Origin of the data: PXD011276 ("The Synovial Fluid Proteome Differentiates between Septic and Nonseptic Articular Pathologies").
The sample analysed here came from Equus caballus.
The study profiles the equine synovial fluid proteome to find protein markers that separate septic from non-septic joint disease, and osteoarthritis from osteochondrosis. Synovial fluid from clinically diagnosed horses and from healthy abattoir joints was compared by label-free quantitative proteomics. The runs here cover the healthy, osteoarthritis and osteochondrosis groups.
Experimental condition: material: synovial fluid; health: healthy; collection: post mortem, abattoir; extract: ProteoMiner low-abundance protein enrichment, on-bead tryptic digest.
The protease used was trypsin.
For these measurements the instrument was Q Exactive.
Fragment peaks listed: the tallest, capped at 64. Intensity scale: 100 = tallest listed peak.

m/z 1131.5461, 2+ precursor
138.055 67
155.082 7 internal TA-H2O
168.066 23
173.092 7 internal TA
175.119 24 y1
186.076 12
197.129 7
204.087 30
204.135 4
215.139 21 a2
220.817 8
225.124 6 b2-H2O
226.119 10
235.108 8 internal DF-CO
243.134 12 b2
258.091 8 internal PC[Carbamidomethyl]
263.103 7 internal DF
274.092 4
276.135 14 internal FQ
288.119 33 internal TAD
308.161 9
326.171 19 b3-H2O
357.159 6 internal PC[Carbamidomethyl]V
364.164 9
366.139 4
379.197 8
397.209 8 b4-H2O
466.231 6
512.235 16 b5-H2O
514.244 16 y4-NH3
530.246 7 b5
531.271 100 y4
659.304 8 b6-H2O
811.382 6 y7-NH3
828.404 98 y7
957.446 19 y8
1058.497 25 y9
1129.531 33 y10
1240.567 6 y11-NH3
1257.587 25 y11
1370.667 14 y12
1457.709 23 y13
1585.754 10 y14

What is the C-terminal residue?
Arginine, written R.

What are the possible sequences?
EITADFQSLQATEPAEPC[Carbamidomethyl]VR (prob. 90%)

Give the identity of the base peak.
The peak at m/z 531.271 is the ion y4, which here means the last 4 residues (PCVR), charge 1+.

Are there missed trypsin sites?
Zero missed sites.